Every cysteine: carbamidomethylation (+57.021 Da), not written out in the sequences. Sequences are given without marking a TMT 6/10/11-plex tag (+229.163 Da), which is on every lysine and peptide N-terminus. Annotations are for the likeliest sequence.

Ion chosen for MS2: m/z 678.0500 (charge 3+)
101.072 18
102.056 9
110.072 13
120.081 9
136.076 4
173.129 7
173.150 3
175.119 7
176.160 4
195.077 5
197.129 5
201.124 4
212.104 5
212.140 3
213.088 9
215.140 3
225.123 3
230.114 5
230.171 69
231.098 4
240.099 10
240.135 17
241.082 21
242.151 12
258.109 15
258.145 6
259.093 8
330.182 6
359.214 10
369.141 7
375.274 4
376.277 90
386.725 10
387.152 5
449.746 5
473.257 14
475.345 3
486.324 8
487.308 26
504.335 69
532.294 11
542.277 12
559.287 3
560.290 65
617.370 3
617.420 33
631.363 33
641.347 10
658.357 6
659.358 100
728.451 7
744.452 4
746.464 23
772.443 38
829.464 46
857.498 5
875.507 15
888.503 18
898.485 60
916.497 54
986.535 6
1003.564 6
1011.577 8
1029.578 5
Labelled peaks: 376.277 -> y(1) +K | 504.335 -> y(2) +Q | 617.420 -> y(3) +L | 746.464 -> y(4) +E | 875.507 -> y(5) +E | 1003.564 -> y(6) +Q | 359.214 -> b(1) +E | 473.257 -> b(2) +N | 560.290 -> b(3) +S | 659.358 -> b(4) +V | 772.443 -> b(5) +L | 829.464 -> b(6) +G | 916.497 -> b(7) +S | 1029.578 -> b(8) +I | 486.324 -> y(2)-H2O | 487.308 -> y(2)-NH3 | 728.451 -> y(4)-H2O | 857.498 -> y(5)-H2O | 986.535 -> y(6)-NH3 | 542.277 -> b(3)-H2O | 641.347 -> b(4)-H2O | 898.485 -> b(7)-H2O | 1011.577 -> b(8)-H2O | 532.294 -> a(3) | 631.363 -> a(4) | 744.452 -> a(5) | 888.503 -> a(7) | 173.129 -> internal-SI-CO | 201.124 -> internal-SI | 230.114 -> internal-QE-CO | 231.098 -> internal-EE-CO | 240.099 -> internal-QE-H2O | 240.135 -> internal-LGS-H2O | 241.082 -> internal-EE-H2O | 242.151 -> internal-IQ | 258.109 -> internal-QE | 258.145 -> internal-LGS | 259.093 -> internal-EE | 369.141 -> internal-QEE-H2O | 387.152 -> internal-QEE | 101.072 -> imm(Q) | 102.056 -> imm(E) | 230.171 -> whole tag
Putative peptide: ENSVLGSIQEELQK 99%
Chemical formula: C82[13C]8H152N20[15N]2O30; Calculated mass: 2031.1254 Da; Mass error: +1.4 ppm; Matched intensity: 90%; Bond coverage: 13 of 13; From protein: Inactive ADP-ribosyltransferase ARH2 (Adprhl1, Q8BGK2); Location: 25-38; Taxon: Mus musculus; Precursor neutral mass: 2031.128 Da

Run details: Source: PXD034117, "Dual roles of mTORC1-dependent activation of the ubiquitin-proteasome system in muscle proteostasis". This sample is of Mus musculus origin. Conditions of this sample: material: skeletal muscle. Digestion was done with trypsin. MS used: Q Exactive HF.